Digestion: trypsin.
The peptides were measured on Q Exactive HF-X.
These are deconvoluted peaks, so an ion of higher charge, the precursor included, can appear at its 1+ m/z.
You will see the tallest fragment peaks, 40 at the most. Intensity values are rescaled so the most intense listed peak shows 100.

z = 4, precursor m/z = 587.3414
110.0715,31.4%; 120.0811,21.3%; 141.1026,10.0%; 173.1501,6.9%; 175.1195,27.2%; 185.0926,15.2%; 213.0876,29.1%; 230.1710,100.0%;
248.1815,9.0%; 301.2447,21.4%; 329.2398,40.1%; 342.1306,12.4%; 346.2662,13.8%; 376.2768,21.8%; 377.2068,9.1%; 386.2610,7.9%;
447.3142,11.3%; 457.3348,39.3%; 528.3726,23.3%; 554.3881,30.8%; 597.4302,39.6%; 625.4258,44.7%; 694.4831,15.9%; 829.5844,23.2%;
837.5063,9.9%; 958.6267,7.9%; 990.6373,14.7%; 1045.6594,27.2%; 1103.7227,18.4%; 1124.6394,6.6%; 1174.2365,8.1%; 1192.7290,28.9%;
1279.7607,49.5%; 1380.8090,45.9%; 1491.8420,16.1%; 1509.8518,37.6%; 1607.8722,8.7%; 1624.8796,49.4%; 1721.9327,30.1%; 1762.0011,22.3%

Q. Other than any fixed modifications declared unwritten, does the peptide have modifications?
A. Yes; a TMT 6/10/11-plex tag on K2 and a TMT 6/10/11-plex tag on K16.

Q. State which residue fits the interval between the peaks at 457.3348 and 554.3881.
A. Delta = 97.0533; match: proline (P) (residue mass 97.0528).

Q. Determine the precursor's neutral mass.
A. 2345.336 Da = 4 × (m/z − 1.00728).

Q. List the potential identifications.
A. VK(+229.16)PAPDETSFSEALLK(+229.16)R
Estimated probability: 99%
Could also be: nothing close

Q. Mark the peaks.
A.
y1	175.12
y5	829.58
y6	958.63
y7	1045.66
y8	1192.73
y9	1279.76
y10	1380.81
y11	1509.85
y12	1624.88
y13	1721.93
b2	457.33
b3	554.39
b4	625.43
b6	837.51
y11-H2O	1491.84
a4	597.43
int(PD-CO)	185.09
int(PD)	213.09
int(PDE)	342.13
immonium F	120.08
tag ion	230.17

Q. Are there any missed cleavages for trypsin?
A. 1 found, after K16.